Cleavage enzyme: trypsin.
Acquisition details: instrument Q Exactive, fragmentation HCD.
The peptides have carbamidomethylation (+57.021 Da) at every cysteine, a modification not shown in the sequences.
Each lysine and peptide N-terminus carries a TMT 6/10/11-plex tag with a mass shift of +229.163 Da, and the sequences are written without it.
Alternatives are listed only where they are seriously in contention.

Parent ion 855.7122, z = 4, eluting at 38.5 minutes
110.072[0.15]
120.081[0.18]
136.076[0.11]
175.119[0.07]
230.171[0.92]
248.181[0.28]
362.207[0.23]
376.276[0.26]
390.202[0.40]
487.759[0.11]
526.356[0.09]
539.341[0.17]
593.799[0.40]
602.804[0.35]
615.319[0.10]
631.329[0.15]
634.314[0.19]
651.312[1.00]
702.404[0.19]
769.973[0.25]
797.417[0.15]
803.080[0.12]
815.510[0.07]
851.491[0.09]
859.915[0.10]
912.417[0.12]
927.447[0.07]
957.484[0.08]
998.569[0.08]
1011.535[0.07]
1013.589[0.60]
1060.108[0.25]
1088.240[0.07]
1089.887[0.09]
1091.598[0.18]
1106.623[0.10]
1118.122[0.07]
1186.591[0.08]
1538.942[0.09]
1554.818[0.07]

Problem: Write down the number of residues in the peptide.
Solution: 23 residues long.

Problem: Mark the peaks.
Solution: y1 = 376.28; y2 = 539.34; y3 = 702.40; y6 = 1013.59; y9 = 1538.94; y9 2+ = 769.97; y14 2+ = 1060.11; b1 = 390.20; b6 2+ = 487.76; b8 = 1186.59; b8 2+ = 593.80; b9 2+ = 651.31; b13 2+ = 859.92; b17 3+ = 803.08; b6-NH3 = 957.48; a1 = 362.21; int(PAK) = 526.36; immonium F = 120.08; immonium Y = 136.08; tag ion = 230.17

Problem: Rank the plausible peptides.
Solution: CPFPSRPDN(deam)GFVNYPAKPTLYYK 0.98